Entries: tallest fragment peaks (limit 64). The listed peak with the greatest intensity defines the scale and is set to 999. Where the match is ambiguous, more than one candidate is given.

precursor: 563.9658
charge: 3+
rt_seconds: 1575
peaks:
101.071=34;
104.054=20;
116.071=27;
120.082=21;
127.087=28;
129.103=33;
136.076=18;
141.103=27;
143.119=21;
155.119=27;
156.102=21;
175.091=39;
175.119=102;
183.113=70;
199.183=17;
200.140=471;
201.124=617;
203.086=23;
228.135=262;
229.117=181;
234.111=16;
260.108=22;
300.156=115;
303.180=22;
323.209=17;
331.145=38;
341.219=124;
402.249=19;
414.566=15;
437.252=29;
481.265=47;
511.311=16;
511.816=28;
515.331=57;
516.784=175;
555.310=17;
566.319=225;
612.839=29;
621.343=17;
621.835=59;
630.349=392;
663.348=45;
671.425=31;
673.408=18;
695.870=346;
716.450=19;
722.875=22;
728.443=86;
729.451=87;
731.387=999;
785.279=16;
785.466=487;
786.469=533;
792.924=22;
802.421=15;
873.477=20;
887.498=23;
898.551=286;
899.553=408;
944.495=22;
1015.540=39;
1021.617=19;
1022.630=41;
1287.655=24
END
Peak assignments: 175.12: y1 +R | 437.25: y3 +YV | 663.35: y5 +PE | 481.27: y8++ +AAR | 516.78: y9++ +A | 566.32: y10++ +V | 630.35: y11++ +Q | 695.87: y12++ +M | 731.39: y13++ +A | 229.12: b2 +DI | 300.16: b3 +A | 802.42: y6-NH3 | 944.50: y8-NH3 | 1015.54: y9-NH3 | 621.34: y11-H2O++ | 621.84: y11-NH3++ | 722.88: y13-NH3++ | 201.12: a2 | 175.09: int AM-CO | 200.14: int QV-CO | 203.09: int AM | 228.14: int QV | 260.11: int MQ | 331.15: int AMQ | 101.07: Q immonium | 104.05: M immonium | 136.08: Y immonium
Proposed peptides: {"DIAMQVAAARPEYVR": 0.99}
Bonds covered: 9 of 14; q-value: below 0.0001; Observed mass: 1688.876 Da; Order not fixed by the main ion series: D1-I2, A8-R10, P11-E12, Y13-V14

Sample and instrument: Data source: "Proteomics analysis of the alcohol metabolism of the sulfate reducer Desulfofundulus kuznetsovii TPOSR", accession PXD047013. Source organism: Desulfofundulus sp. TPOSR. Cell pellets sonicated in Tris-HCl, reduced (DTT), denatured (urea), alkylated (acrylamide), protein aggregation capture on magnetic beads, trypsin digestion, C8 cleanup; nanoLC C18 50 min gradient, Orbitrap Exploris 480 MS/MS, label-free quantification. Sample details: strain: TPOSR (DSM 110707); genome: GCF_011393055.1; material: cells; treatment: lactate (20 mM) as electron donor; time: mid-exponential phase. Digestion was done with trypsin. The instrument in this experiment was Orbitrap Exploris 480; ions were fragmented by HCD.